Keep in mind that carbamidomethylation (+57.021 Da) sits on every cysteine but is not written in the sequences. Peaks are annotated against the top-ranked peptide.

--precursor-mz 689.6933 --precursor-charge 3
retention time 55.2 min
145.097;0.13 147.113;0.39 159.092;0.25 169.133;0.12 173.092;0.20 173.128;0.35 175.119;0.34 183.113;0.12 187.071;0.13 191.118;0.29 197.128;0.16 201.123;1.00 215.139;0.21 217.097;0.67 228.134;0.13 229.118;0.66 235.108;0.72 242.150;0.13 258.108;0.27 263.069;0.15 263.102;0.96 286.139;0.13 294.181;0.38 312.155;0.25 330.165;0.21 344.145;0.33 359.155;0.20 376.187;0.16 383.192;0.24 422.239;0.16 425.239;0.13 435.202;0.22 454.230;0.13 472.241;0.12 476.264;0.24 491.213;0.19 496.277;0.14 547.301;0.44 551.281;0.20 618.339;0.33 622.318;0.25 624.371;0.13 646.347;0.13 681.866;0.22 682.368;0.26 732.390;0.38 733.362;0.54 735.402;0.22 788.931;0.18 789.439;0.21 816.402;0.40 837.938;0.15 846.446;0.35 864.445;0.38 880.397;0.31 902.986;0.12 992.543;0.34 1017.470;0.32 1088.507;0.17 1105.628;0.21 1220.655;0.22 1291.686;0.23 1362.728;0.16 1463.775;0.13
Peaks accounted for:
- y1, 147.113
- y2, 294.181
- y3, 422.239
- y4, 551.281
- y5, 622.318
- y6, 735.402
- y7, 864.445
- y8, 992.543
- y9, 1105.628
- y10, 1220.655
- y11, 1291.686
- y11^2, 646.347
- y12, 1362.728
- y12^2, 681.866
- y13, 1463.775
- y13^2, 732.390
- y14^2, 788.931
- y15^2, 846.446
- y16^2, 902.986
- b2, 263.102
- b3, 376.187
- b4, 491.213
- y15-NH3^2, 837.938
- a2, 235.108
- internal AAD, 258.108
- internal DLT-H2O, 312.155
- internal DLT, 330.165
- internal DID, 344.145
- internal TAAD, 359.155
- y12^2 M+1, 682.368
- y14^2 M+1, 789.439
Sequence: FDIDLTAADLKELAEQFK, 0.99
Modified residues: none; Formula: C94H147N21O31; Theoretical neutral mass: 2066.0572 Da; Intensity explained: 49%; Bonds covered: 16 of 17; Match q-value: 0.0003; Precursor neutral mass: 2066.058 Da; Order not fixed by the main ion series: F1-D2

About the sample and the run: Digestion was done with trypsin. Tandem mass spectra were obtained on Q Exactive by means of HCD fragmentation.